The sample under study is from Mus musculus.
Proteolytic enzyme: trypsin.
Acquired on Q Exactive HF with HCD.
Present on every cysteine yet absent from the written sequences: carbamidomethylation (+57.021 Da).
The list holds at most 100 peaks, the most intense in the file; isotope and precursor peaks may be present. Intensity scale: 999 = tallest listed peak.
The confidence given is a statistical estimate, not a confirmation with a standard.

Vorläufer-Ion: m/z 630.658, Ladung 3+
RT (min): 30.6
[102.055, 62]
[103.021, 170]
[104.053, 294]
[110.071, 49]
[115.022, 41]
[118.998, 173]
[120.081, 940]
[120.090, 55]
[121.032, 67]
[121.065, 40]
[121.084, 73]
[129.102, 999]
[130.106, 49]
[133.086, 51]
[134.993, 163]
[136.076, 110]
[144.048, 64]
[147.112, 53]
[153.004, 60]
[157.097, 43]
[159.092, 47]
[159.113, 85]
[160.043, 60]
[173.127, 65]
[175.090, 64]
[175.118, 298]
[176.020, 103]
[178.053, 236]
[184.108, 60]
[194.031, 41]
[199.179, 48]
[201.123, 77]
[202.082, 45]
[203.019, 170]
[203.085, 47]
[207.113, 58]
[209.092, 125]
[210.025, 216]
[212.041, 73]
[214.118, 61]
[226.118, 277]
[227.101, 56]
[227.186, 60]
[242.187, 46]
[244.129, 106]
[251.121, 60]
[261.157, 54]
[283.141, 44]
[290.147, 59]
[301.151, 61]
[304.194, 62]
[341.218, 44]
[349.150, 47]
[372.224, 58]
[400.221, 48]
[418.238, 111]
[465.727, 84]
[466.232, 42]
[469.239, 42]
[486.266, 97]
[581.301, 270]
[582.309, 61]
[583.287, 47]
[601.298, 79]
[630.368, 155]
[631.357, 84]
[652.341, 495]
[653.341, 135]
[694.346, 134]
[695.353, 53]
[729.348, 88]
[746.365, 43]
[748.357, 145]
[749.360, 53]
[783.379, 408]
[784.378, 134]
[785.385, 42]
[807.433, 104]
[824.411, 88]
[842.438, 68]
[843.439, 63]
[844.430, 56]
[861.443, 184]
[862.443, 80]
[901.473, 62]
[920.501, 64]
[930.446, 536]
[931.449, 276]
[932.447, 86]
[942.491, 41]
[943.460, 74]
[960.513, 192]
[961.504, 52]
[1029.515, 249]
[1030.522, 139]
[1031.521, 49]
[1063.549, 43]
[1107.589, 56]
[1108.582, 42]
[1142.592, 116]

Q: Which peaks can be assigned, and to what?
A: y1 +R at 175.118; y2 +D at 290.147; y3 +K at 418.238; y4 +Y at 581.301; y5 +A at 652.341; y6 +M at 783.379; y7 +F at 930.446; y7^2 at 465.727; y8 +V at 1029.515; y9 +L at 1142.592; b2 +DK at 244.129; b3 +G at 301.151; b4 +V at 400.221; b6 +NS at 601.298; b7 +F at 748.357; b8 +L at 861.443; b9 +V at 960.513; b10 +F at 1107.589; b2-H2O at 226.118; b2-NH3 at 227.101; b3-H2O at 283.141; b6-H2O at 583.287; b8-NH3 at 844.430; b9-H2O at 942.491; a4 at 372.224; int GV-CO at 129.102; int GV at 157.097; int MA-CO at 175.090; int NS at 202.082; int MA at 203.085; int VN at 214.118; int FL at 261.157; int NSF at 349.150; immonium M at 104.053; immonium F at 120.081; immonium Y at 136.076; int GV-CO M+1 at 130.106; y7^2 M+1 at 466.232; y4 M+1 at 582.309; y5 M+1 at 653.341; b7 M+1 at 749.360; y6 M+1 at 784.378; y6 M+2 at 785.385; b8 M+1 at 862.443; y7 M+1 at 931.449; y7 M+2 at 932.447; y8 M+1 at 1030.522; y8 M+2 at 1031.521

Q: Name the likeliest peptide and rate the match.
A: DKGVNSFLVFMAYKDR
Chance of being right: 98%
Runners-up: none found

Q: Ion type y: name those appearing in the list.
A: y1, y2, y3, y4, y5, y6, y7, y8 and y9.